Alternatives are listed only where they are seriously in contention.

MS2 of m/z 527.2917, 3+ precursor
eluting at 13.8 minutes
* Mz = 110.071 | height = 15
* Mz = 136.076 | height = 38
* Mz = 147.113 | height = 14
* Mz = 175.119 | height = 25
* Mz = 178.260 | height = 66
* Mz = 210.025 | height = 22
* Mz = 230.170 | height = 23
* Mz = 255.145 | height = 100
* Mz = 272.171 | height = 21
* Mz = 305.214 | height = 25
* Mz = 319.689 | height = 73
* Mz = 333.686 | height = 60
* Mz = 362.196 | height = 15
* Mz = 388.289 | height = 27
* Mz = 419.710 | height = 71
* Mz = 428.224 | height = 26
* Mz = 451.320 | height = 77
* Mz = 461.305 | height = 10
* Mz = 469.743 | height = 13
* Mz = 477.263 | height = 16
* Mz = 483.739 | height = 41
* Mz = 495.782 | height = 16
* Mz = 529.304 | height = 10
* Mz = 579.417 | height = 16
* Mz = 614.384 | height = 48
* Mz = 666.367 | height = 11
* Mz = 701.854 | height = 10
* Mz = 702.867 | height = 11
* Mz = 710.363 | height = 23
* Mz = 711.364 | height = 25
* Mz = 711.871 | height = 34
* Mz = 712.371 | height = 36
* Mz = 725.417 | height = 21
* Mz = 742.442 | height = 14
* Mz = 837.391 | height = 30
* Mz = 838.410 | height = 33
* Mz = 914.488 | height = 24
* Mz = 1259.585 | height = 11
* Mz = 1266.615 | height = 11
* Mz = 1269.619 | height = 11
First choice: (+304.21)-H(+15.99)AHGDQYK(+304.21)
Probability correct: 0.40
Alternative assignments: something unlisted, probability 0.60
Peaks accounted for:
y1 451.320
y2 614.384
y3 742.442
y5 914.488
b2 529.304
b3 666.367
b3^2 333.686
b4^2 362.196
b5 838.410
b5^2 419.710
b6^2 483.739
y3-NH3 725.417
immonium H 110.071
immonium Y 136.076
cleaved tag 305.214

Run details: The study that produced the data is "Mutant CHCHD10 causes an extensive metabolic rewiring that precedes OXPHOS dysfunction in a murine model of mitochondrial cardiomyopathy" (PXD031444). Biological source: Mus musculus. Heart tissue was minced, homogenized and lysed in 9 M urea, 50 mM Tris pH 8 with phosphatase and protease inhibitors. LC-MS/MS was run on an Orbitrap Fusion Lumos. Conditions of this sample: material: heart. The peptides result from digestion with trypsin. Measured on Orbitrap Fusion Lumos (HCD).